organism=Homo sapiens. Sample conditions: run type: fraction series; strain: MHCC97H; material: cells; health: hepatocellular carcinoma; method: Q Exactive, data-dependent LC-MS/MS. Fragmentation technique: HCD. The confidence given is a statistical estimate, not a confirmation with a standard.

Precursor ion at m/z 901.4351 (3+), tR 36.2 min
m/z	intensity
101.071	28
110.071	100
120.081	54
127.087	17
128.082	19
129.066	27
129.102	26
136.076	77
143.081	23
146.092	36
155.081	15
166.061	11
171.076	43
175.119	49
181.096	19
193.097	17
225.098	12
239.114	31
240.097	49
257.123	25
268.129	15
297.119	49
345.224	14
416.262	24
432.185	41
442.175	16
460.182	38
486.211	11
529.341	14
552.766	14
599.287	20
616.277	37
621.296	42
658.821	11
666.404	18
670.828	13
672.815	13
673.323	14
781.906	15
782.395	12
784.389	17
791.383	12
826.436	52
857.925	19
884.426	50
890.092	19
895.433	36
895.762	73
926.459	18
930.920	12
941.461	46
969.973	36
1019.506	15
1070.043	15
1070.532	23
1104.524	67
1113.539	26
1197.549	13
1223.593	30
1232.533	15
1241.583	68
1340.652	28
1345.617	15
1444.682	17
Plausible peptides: {"QQGYSTVSHFNIVHYDC(+57.02)HLAAVR": 0.99}
Formula: C119H176N36O35S
Theoretical neutral mass: 2701.2820 Da
Bond coverage: 17 of 22
Source protein: E3 ubiquitin-protein ligase UBR4 (UBR4, Q5T4S7)
Protein positions: 4874-4896
Neutral mass: 2701.283 Da
Stretches of unproven order: G3-Y4, S5-T6, N11-I12, A21-V22
Assigned peaks:
a1	101.071
H immonium	110.071
F immonium	120.081
Y immonium	136.076
AA internal	143.081
y1	175.119
SH internal	225.098
b2-H2O	239.114
b2-NH3	240.097
b2	257.123
b3-NH3	297.119
y3	345.224
y4	416.262
b4-NH3	460.182
b9-NH3++	486.211
y5	529.341
y9++	552.766
b11-H2O++	616.277
y10++	621.296
y6	666.404
y11++	670.828
b12-H2O++	672.815
y13++	784.389
b14-NH3++	791.383
y7	826.436
y14++	857.925
parent-H2O+++	895.433
parent-NH3+++	895.762
y15++	926.459
y8	941.461
y16++	969.973
y17++	1019.506
y9	1104.524
y19++	1113.539
y21++	1223.593
b11-NH3	1232.533
y10	1241.583
y11	1340.652
b12-NH3	1345.617
b13-NH3	1444.682